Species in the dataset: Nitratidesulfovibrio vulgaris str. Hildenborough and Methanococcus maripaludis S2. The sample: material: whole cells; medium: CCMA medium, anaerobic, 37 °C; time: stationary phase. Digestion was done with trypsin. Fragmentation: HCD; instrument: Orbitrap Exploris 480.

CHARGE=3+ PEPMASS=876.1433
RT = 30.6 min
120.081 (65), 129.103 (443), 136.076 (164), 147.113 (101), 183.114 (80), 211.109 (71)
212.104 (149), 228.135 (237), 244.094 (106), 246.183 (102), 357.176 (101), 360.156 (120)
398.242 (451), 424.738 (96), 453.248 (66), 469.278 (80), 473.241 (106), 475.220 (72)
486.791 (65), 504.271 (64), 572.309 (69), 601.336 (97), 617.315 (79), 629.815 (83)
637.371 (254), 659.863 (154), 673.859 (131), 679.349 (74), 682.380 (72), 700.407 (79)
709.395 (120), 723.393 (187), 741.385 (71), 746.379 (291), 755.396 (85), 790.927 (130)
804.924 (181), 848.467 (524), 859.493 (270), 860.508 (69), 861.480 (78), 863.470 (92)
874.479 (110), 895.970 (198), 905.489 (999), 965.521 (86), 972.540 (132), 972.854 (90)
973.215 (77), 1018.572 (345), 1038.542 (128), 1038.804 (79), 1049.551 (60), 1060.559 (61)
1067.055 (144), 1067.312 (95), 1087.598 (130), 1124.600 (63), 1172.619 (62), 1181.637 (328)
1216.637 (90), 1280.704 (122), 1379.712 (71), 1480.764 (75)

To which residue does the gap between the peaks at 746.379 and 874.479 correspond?
Difference 128.100, in line with lysine (K) (residue mass 128.095).

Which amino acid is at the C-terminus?
Residue: lysine (K).

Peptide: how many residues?
24 residues in total.

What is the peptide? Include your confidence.
  KM[Oxidation]VEEIKPDFIVYIGPNPAAPGPK (confident, 99%)

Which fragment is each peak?
y1 at 147.113; y4 at 398.242; y5 at 469.278; y7 at 637.371; y9 at 848.467; y9²⁺ at 424.738; y10 at 905.489; y10²⁺ at 453.248; y11 at 1018.572; y12 at 1181.637; y13 at 1280.704; b6 at 746.379; b7 at 874.479; b10²⁺ at 617.315; b11²⁺ at 673.859; b12²⁺ at 723.393; b13²⁺ at 804.924; y1-H2O at 129.103; b6-CH4SO at 682.380; internal PN at 212.104; internal PDF at 360.156; internal PDFI at 473.241; internal PDFIV at 572.309; immonium F at 120.081; immonium Y at 136.076